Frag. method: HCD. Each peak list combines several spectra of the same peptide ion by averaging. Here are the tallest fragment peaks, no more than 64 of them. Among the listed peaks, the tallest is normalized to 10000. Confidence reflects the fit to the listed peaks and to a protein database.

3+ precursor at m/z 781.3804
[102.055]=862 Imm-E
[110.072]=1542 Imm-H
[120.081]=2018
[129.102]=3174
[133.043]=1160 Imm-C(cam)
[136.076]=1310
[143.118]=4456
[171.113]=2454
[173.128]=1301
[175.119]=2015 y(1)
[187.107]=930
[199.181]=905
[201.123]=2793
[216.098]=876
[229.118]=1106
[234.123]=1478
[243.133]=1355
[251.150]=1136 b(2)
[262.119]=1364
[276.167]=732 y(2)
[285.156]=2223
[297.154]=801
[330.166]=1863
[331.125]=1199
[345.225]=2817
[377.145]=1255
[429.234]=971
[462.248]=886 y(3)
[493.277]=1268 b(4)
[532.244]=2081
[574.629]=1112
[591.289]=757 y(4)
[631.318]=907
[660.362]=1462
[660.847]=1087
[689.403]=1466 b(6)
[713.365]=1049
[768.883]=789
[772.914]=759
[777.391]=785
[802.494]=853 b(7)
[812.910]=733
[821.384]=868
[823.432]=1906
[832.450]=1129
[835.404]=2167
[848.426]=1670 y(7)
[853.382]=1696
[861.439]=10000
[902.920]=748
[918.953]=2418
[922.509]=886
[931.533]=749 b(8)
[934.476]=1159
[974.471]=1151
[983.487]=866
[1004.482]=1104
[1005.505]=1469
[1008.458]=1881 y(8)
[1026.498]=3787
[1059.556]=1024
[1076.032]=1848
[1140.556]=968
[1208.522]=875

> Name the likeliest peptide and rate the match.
{"HLLEPVLEAM[Oxidation]NAC[Carbamidomethyl]GSLEWTR": 0.99}

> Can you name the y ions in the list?
y1, y2, y3, y4, y7 and y8.

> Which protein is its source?
Octaprenyl diphosphate synthase (ispB, P0AD57), residues 266 to 285.

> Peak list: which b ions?
b2, b4, b6, b7 and b8.

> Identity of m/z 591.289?
What appears at m/z 591.289 is y(4), namely the last 4 residues (EWTR), charge 1+.